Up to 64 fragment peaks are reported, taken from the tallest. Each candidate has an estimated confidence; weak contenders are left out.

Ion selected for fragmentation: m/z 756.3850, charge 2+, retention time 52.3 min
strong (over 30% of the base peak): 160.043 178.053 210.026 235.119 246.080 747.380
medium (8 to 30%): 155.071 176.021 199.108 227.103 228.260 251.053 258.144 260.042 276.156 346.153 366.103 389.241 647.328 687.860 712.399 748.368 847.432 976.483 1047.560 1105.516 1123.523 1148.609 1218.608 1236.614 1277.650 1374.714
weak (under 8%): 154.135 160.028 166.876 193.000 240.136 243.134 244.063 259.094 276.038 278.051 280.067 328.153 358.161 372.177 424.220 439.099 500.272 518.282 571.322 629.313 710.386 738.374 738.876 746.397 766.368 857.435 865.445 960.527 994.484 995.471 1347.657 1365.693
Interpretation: HPETSLTVEEIEK 0.99
Precursor error: +2.6 ppm
Bonds covered: 11 of 12
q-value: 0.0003
Neutral mass: 1510.755 Da
Order not fixed by the main ion series: E12-K13
Peaks accounted for: {"int. PE-CO": 199.108, "int. PE": 227.103, "b2": 235.119, "int. EI": 243.134, "y2-H2O": 258.144, "int. EE": 259.094, "y2": 276.156, "int. PET": 328.153, "b3-H2O": 346.153, "int. VEE": 358.161, "int. EEI": 372.177, "y3": 389.241, "y7++": 424.220, "y4-H2O": 500.272, "y4": 518.282, "y5-H2O": 629.313, "y5": 647.328, "y12++": 687.860, "y6": 746.397, "precursor-H2O++": 747.380, "b7-H2O": 748.368, "b7": 766.368, "y7": 847.432, "b8": 865.445, "y8": 960.527, "b9-H2O": 976.483, "b9": 994.484, "y9": 1047.560, "b10-H2O": 1105.516, "b10": 1123.523, "y10": 1148.609, "b11-H2O": 1218.608, "b11": 1236.614, "y11": 1277.650, "b12-H2O": 1347.657, "y12": 1374.714}

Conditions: The analysed material came from Temnothorax nylanderi. The proteins underwent trypsin digestion. Data were collected with HCD fragmentation on Q Exactive HF.